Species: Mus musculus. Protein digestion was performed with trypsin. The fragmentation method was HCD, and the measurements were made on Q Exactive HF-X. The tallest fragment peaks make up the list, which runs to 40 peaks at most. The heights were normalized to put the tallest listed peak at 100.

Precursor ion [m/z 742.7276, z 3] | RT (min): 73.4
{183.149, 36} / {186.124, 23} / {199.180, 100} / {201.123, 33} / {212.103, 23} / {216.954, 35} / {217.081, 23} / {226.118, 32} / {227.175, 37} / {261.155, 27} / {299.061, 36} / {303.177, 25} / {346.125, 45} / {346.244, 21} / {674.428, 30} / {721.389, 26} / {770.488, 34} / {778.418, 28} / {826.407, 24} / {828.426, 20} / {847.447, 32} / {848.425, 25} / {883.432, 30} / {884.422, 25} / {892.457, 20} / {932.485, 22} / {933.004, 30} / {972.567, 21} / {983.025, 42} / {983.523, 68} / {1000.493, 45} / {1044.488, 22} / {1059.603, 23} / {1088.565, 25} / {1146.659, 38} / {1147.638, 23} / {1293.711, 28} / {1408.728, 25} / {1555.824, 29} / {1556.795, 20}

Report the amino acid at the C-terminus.
It is lysine (K).

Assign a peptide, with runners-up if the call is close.
LLSEEVFDFSSGQITQVKAK [firm]

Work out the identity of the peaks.
199.180  a2
201.123  y2-NH3
217.081  internal-SE
227.175  b2
346.125  internal-SEE
346.244  y3
674.428  y6
770.488  y7-NH3
778.418  y14++
892.457  y16++
972.567  y9
1000.493  y18++
1059.603  y10
1146.659  y11
1293.711  y12
1408.728  y13
1555.824  y14

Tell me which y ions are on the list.
y3, y6, y9, y10, y11, y12, y13, y14, y16 and y18.

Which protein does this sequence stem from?
Exportin-1 (Xpo1, Q6P5F9), residues 173 to 192.

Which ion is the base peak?
m/z 199.180 corresponds to a2, i.e. the first 2 residues (LL), charge 1+, minus CO.